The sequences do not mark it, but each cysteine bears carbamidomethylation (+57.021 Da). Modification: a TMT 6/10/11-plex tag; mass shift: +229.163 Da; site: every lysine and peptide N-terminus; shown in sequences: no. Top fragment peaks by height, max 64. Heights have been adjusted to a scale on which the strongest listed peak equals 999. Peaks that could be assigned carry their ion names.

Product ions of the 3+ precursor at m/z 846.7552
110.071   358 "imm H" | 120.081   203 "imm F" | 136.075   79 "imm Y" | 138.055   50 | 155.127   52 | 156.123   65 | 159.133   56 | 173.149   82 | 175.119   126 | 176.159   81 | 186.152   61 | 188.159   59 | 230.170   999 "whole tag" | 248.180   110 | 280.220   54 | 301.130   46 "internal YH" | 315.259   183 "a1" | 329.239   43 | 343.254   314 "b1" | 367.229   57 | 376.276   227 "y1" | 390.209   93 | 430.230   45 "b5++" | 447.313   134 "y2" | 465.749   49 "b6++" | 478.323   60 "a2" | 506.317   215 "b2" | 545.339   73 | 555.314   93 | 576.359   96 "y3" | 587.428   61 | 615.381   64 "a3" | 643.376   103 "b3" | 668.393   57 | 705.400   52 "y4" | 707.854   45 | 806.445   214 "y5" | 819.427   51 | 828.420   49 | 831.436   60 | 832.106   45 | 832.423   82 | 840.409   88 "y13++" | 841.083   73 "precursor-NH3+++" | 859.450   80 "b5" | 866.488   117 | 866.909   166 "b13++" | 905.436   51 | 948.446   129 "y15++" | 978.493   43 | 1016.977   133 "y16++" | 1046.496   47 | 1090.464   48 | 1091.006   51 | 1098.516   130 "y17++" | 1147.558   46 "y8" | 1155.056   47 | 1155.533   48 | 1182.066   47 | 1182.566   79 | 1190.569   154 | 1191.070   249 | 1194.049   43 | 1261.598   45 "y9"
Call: LYHSEAFTVNFGDTEEAK with a sodium ion in place of a proton (+21.982 Da) (unlocalised)
Estimated probability: 90%
Protein match: Alpha-1-antitrypsin (SERPINA1, P01009); Protein positions: 161-178; Species: Homo sapiens

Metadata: Sample source (organism): Homo sapiens. Experimental condition: material: vitreous humor. Cleavage enzyme: trypsin. Note that the data were acquired on Orbitrap Exploris 480 with HCD fragmentation.